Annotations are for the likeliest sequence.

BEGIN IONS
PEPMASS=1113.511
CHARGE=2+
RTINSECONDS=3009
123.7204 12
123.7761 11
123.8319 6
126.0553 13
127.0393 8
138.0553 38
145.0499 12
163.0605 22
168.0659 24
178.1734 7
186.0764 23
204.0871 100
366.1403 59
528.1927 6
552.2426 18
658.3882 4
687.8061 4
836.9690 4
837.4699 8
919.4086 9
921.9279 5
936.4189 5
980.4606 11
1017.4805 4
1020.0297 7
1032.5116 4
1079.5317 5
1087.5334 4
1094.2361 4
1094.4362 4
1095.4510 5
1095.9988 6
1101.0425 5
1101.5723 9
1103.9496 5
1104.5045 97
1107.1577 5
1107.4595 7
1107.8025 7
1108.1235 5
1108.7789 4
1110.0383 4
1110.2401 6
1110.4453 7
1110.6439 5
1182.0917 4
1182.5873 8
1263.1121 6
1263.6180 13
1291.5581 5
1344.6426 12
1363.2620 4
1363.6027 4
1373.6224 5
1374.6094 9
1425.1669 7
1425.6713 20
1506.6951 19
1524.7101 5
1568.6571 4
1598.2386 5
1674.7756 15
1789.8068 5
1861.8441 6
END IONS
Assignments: 658.3882 [y5], 1674.7756 [y15], 1789.8068 [y16 +D], 980.4606 [y18 2+ +GI], 552.2426 [b5], 1104.5045 [precursor-H2O 2+]
Match: EHGIDPTGSYHGDSDLQLER
Posterior probability: 65%
Precursor neutral mass: 2225.007 Da

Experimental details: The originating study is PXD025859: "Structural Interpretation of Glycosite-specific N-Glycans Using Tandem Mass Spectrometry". Protein cleavage by trypsin. The fragmentation method was HCD, and the measurements were made on Orbitrap Fusion Lumos.